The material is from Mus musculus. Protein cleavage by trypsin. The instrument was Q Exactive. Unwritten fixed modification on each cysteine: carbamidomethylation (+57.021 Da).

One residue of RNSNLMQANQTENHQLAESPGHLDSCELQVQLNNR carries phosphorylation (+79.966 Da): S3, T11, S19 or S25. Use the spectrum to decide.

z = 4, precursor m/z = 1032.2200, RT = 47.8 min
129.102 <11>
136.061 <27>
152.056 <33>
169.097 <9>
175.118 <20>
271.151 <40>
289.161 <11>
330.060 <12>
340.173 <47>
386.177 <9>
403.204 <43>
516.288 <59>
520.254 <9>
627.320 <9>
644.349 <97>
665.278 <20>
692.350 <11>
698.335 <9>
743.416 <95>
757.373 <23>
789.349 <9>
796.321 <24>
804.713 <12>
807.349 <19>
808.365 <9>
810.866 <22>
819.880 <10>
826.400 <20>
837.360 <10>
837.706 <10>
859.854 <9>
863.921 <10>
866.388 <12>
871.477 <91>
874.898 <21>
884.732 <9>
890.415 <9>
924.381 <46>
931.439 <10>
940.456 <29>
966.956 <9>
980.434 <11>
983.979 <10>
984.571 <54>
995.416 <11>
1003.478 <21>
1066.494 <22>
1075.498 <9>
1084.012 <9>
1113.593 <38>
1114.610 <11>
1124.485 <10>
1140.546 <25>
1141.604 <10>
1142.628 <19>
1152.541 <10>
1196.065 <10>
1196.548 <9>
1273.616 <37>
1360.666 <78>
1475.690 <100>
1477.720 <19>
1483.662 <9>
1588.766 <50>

The evidence from b(5) at 665.278, b(6) at 796.321 and b(7) at 924.381 fits S3 and not T11. Checked against b(6) at 796.321, b(7) at 924.381 and y(20)++ at 1140.546: S3 fits, no fit for S19. There is a fit between y(11) at 1360.666, y(12) at 1475.690 and y(13) at 1588.766 and S3, and none between y(11) at 1360.666, y(12) at 1475.690 and y(13) at 1588.766 and S25. Result: site S3, RNS[Phospho]NLMQANQTENHQLAESPGHLDSCELQVQLNNR.

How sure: 99%
Explained peaks:
| m/z | ion |
|---|---|
| 175.118 | y(1) |
| 289.161 | y(2) |
| 403.204 | y(3) |
| 516.288 | y(4) |
| 644.349 | y(5) |
| 743.416 | y(6) |
| 871.477 | y(7) |
| 984.571 | y(8) |
| 1113.593 | y(9) |
| 1273.616 | y(10) |
| 1360.666 | y(11) |
| 1475.690 | y(12) |
| 1588.766 | y(13) |
| 940.456 | y(16)++ |
| 983.979 | y(17)++ |
| 1084.012 | y(19)++ |
| 1140.546 | y(20)++ |
| 271.151 | b(2) |
| 665.278 | b(5) |
| 796.321 | b(6) |
| 924.381 | b(7) |
| 995.416 | b(8) |
| 859.854 | b(14)++ |
| 980.434 | b(16)++ |
| 386.177 | y(3)-NH3 |
| 627.320 | y(5)-NH3 |
| 1075.498 | y(19)-NH3++ |
| 1196.065 | y(21)-NH3++ |
| 340.173 | b(3)-H3PO4 |
| 698.335 | b(6)-H3PO4 |
| 826.400 | b(7)-H3PO4 |
| 1483.662 | b(13)-H3PO4 |
| 810.866 | b(14)-H3PO4++ |
| 874.898 | b(15)-H3PO4++ |
| 931.439 | b(16)-H3PO4++ |
| 966.956 | b(17)-H3PO4++ |
| 520.254 | internal-PGHLD |